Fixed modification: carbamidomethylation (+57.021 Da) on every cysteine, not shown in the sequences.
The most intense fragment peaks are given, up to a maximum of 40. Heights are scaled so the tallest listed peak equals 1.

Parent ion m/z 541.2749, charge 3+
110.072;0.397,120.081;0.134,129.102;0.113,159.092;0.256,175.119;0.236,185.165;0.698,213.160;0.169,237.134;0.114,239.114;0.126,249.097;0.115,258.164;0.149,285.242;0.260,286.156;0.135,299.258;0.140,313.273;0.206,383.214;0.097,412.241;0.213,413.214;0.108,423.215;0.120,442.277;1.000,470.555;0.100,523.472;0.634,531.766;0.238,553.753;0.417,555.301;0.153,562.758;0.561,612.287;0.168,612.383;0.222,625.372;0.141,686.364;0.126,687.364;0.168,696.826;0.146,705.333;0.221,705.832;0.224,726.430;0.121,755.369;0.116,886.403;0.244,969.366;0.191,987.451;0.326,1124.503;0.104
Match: IVWVHTSEDTAHAR - confident
Modified residues: none
Molecular formula: C71H108N22O22
Theoretical neutral mass: 1620.8009 Da
Matched intensity: 52%
Cleavages seen: 8 of 13
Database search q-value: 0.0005
Precursor neutral mass: 1620.803 Da
Stretches of unproven order: I1-V2, S7-D9, T10-A11, H12-A13
Identified fragments:
| m/z | ion |
|---|---|
| 110.07 | imm. H |
| 159.09 | imm. W |
| 175.12 | y1 |
| 185.17 | a2 |
| 213.16 | b2 |
| 237.13 | internal-VH |
| 239.11 | internal-HT |
| 286.16 | internal-VW |
| 383.21 | y3 |
| 423.22 | internal-WVH |
| 470.56 | y12^3+ |
| 553.75 | y10-H2O^2+ |
| 555.30 | y5 |
| 562.76 | y10^2+ |
| 612.29 | y11^2+ |
| 705.33 | y12^2+ |
| 705.83 | y12^2+ 13C |
| 886.40 | y8 |
| 987.45 | y9 |
| 1124.50 | y10 |

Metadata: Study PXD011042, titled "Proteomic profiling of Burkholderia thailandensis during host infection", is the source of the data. The study covers Homo sapiens and Burkholderia thailandensis. The study applies BONCAT labelling (azidonorleucine incorporated through an engineered methionyl-tRNA synthetase, then biotin click chemistry and streptavidin enrichment) to Burkholderia thailandensis. It profiles the bacterial proteome during infection of A549 human lung epithelial cells and compares it with bacterial monoculture in LB. Input lysates and enriched eluates were analysed, with three biological replicates per condition for the quantitative comparison. Recorded for this sample: extract: total lysate (input); fraction: gel band 9. Peptides were generated by digestion with trypsin. Source instrument: Q Exactive.